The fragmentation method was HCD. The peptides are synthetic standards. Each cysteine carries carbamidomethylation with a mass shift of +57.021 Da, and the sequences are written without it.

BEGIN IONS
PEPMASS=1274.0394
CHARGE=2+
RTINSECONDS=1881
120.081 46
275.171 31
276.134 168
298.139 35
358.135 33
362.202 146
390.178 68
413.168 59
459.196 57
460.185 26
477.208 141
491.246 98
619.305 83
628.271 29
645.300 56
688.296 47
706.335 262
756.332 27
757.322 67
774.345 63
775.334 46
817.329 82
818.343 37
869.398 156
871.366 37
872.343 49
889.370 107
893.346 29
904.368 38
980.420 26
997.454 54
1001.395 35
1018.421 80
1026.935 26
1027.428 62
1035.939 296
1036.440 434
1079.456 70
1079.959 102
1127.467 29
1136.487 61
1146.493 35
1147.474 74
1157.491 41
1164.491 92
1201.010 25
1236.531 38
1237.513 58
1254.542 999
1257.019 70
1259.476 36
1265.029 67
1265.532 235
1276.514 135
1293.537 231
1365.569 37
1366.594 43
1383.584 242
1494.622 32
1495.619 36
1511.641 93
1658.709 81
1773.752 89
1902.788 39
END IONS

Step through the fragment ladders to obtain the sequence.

Precursor neutral mass is 2546.064 Da (m/z 1274.0394, charge state 2+).

y ions: C-terminus first, starting mass water plus a proton (19.018):
y2 275.171: +256.153 = perhaps K + Q (order unknown)
y3 362.202: +87.031 = S
y4 491.246: +129.044 = E
y5 619.305: +128.059 = Q
y6 706.335: +87.030 = S
y7 869.398: +163.063 = Y
y8 997.454: +128.056 = Q
y9 1157.491: +160.037 = C(+57.02)
y10 1254.542: +97.051 = P
y11 1383.584: +129.042 = E
y12 1511.641: +128.057 = Q
y13 1658.709: +147.068 = F
y14 1773.752: +115.043 = D
y15 1902.788: +129.036 = E
Interval from the last y ion to the full peptide (MH+): 644.28 = residues left unassigned

The b-ion series, read from the N-terminus, with a start of 1.007 (one proton):
b2 276.134: +275.127 = perhaps F + Q, or K + M(+15.99) (order unknown)
b3 390.178: +114.044 = N
b4 477.208: +87.030 = S
b6 645.300: +168.092 = perhaps A + P (order unknown)
b7 774.345: +129.045 = E
b8 889.370: +115.025 = D
b9 1036.440: +147.070 = F
b10 1164.491: +128.051 = Q
b11 1293.537: +129.046 = E

Result: {275.127}NS{168.092}EDFQEPCQYSQES{256.153}, incomplete where a mass is shown.

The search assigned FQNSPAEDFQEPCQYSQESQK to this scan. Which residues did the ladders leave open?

275.127 Da is FQ, whose residues add up to 275.127.
168.092 Da is PA, whose residues add up to 168.090.
256.153 Da is QK, whose residues add up to 256.154.
Whole peptide: calculated 2546.066 Da, measured 2546.064.

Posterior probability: 98%
Fragment assignments: y2 (275.171), y3 (362.202), y4 (491.246), y5 (619.305), y6 (706.335), y7 (869.398), y8 (997.454), y9 (1157.491), y10 (1254.542), y11 (1383.584), y12 (1511.641), y12^2 (756.332), y13 (1658.709), y14 (1773.752), y15 (1902.788), y17^2 (1035.939), y18^2 (1079.456), y19^2 (1136.487), b2 (276.134), b3 (390.178), b4 (477.208), b6 (645.300), b7 (774.345), b8 (889.370), b9 (1036.440), b10 (1164.491), b11 (1293.537), y10-H2O (1236.531), y10-NH3 (1237.513), y11-H2O (1365.569), y12-NH3 (1494.622), y17-H2O^2 (1026.935), y17-NH3^2 (1027.428), y19-H2O^2 (1127.467), b4-H2O (459.196), b4-NH3 (460.185), b6-NH3 (628.271), b7-NH3 (757.322), b8-H2O (871.366), b8-NH3 (872.343), b9-H2O (1018.421), b10-H2O (1146.493), b10-NH3 (1147.474), b11-NH3 (1276.514), p-H2O^2 (1265.029), p-NH3^2 (1265.532), PAE internal (298.139), PAED internal (413.168), PAEDFQ internal (688.296), immonium F (120.081), y18^2 M+1 (1079.959), y12-NH3 M+1 (1495.619)